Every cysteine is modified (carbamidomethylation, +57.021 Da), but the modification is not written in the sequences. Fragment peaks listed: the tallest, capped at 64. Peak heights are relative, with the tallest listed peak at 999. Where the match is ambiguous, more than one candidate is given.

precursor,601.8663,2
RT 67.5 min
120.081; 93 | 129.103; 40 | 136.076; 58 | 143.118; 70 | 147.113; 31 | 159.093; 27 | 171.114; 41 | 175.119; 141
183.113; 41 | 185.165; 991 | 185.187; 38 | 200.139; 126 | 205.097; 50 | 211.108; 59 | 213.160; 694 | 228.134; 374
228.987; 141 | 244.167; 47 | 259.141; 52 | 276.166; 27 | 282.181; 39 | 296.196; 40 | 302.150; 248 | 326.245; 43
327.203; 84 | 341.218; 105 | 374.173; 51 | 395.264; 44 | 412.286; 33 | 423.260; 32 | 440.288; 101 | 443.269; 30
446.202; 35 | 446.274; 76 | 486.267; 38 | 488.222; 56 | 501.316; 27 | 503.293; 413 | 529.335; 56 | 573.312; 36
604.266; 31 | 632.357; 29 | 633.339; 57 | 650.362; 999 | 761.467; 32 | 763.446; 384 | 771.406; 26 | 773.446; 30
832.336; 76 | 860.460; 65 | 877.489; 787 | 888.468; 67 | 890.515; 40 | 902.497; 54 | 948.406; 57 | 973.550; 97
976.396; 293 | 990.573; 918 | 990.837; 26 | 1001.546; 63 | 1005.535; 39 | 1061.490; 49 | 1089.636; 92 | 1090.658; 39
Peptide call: IVINIFGGITR [very strong, 99%]
Modified residues: none
Chemical formula: C56H95N15O14
Precursor mass error: -0.2 ppm
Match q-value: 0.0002
Neutral mass: 1201.718 Da
Residues whose order the peaks leave open: G8-I9
Marked peaks: {"175.119": "y1+ +R", "276.166": "y2+ +T", "446.274": "y4+ +GI", "503.293": "y5+ +G", "650.362": "y6+ +F", "763.446": "y7+ +I", "877.489": "y8+ +N", "990.573": "y9+ +I", "1089.636": "y10+ +V", "213.160": "b2+ +IV", "326.245": "b3+ +I", "440.288": "b4+ +N", "259.141": "y2-NH3+", "486.267": "y5-NH3+", "632.357": "y6-H2O+", "633.339": "y6-NH3+", "860.460": "y8-NH3+", "973.550": "y9-NH3+", "423.260": "b4-NH3+", "185.165": "a2+", "143.118": "internal GI-CO", "171.114": "internal GI", "200.139": "internal IN-CO", "205.097": "internal FG", "228.134": "internal IN", "327.203": "internal VIN", "341.218": "internal INI", "120.081": "immonium F"}

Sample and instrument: Sample conditions: organism: Metallosphaera javensis; material: whole cells; treatment: none (host monoculture). The protease here was trypsin. Instrument = Orbitrap Exploris 480; fragmentation = HCD.